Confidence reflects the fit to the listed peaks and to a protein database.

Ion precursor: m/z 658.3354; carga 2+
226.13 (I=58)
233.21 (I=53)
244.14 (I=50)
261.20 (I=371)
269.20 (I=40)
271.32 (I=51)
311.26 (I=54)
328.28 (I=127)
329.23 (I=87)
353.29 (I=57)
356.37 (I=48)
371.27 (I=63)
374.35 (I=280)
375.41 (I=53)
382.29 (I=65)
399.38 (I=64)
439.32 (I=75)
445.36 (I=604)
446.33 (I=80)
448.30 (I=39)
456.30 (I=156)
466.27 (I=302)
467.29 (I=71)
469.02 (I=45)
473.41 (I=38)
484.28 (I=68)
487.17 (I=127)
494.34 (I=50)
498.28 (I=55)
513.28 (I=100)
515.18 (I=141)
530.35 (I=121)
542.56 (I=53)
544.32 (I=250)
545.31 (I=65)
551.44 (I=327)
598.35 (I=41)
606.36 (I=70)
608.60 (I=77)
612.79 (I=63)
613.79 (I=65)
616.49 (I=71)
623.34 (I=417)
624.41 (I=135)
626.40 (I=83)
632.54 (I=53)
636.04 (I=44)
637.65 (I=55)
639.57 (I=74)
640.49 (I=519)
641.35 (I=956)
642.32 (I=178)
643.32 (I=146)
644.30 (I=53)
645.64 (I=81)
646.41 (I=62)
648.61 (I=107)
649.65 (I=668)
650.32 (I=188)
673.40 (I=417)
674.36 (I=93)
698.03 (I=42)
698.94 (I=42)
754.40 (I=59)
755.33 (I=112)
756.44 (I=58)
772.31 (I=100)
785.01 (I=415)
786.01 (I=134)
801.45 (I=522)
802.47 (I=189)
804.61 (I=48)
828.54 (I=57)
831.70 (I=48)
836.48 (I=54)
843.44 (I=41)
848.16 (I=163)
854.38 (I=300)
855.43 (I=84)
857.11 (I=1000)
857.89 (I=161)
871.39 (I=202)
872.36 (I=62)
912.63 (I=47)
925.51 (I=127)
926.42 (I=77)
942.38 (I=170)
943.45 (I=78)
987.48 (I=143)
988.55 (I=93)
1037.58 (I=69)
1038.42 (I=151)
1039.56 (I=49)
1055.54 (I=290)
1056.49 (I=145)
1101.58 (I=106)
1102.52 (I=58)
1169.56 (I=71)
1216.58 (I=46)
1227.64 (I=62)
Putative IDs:
1. VDNWQEVAINK	99%
PTMs: none
Molecular formula: C58H90N16O19
Calculated mass: 1314.6568 Da
Intensity explained: 50%
Cleavages seen: 10 of 10
Observed mass: 1314.656 Da
Fragment matches: {"649.65": "precursor-H2O++", "445.36": "y(4)", "801.45": "y(7)", "673.40": "y(6)", "261.20": "y(2)", "551.44": "y(9)++", "854.38": "b(7)-NH3", "1055.54": "b(9)", "374.35": "y(3)", "544.32": "y(5)", "871.39": "b(7)", "802.47": "y(7) iso1", "942.38": "b(8)", "1038.42": "b(9)-NH3", "643.32": "b(5)", "1056.49": "b(9) iso1", "987.48": "y(8)", "515.18": "b(4)", "487.17": "a(4)", "925.51": "b(8)-NH3", "755.33": "b(6)-NH3", "1101.58": "y(9)", "772.31": "b(6)", "988.55": "y(8) iso1", "674.36": "y(6) iso1", "855.43": "b(7)-NH3 iso1", "446.33": "y(4) iso1", "943.45": "b(8) iso1", "926.42": "b(8)-NH3 iso1", "1169.56": "b(10)", "1037.58": "b(9)-H2O", "545.31": "y(5) iso1", "872.36": "b(7) iso1", "754.40": "b(6)-H2O", "756.44": "b(6)-NH3 iso1", "1102.52": "y(9) iso1", "498.28": "b(4)-NH3", "311.26": "b(3)-H2O", "644.30": "b(5) iso1", "375.41": "y(3) iso1", "244.14": "y(2)-NH3", "494.34": "y(8)++", "1039.56": "b(9)-NH3 iso1", "1216.58": "y(10)", "843.44": "a(7)"}

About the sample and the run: The study covers Bathymodiolus thermophilus and Bathymodiolus azoricus. Sample conditions: material: gill tissue. Proteins were cut into peptides with trypsin. Fragment m/z values are accurate only to about 0.5.